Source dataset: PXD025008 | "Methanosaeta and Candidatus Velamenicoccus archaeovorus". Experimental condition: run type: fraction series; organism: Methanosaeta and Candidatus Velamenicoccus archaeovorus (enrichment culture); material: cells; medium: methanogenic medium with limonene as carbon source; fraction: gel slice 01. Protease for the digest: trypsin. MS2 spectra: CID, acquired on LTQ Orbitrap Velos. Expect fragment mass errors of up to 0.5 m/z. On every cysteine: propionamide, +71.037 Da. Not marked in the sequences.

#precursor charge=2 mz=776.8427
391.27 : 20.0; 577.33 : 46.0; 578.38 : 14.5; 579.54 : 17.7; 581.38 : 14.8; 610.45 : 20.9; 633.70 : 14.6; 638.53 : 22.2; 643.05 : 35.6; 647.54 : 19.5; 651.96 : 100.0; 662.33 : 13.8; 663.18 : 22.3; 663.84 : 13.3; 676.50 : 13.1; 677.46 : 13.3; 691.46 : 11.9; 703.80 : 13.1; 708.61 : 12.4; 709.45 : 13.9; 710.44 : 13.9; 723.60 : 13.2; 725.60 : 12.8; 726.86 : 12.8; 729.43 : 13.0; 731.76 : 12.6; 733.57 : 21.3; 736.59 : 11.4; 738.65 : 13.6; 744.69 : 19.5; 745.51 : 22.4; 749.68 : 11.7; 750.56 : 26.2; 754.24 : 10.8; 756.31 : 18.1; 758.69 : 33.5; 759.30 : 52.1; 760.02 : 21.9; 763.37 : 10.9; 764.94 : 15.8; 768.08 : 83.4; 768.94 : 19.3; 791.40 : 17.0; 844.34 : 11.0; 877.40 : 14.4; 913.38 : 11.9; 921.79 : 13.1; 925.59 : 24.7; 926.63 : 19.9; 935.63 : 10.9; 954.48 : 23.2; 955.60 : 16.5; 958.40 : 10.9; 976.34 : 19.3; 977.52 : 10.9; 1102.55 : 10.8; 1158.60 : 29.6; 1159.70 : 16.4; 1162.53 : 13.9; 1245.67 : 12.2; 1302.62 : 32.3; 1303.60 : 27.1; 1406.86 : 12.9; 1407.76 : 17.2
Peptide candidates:
1. SYGSGM(+15.99)YDVWLMK: 0.99
Modifications: oxidation on M6
Theoretical neutral mass: 1551.6738 Da
Precursor mass error: -1.9 ppm
Intensity explained: 44%
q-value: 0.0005
Neutral mass: 1551.671 Da
Peaks accounted for:
m/z 391.27: y3
m/z 577.33: y4
m/z 676.50: y5
m/z 791.40: y6
m/z 954.48: y7
m/z 1158.60: y9
m/z 1245.67: y10
m/z 1302.62: y11
m/z 651.96: y11^2+
m/z 733.57: y12^2+
m/z 877.40: b8
m/z 976.34: b9
m/z 1162.53: b10
m/z 643.05: y11-H2O^2+
m/z 958.40: b9-H2O
m/z 768.08: precursor-H2O^2+
m/z 578.38: y4 M+1
m/z 955.60: y7 M+1
m/z 977.52: b9 M+1
m/z 1159.70: y9 M+1
m/z 1303.60: y11 M+1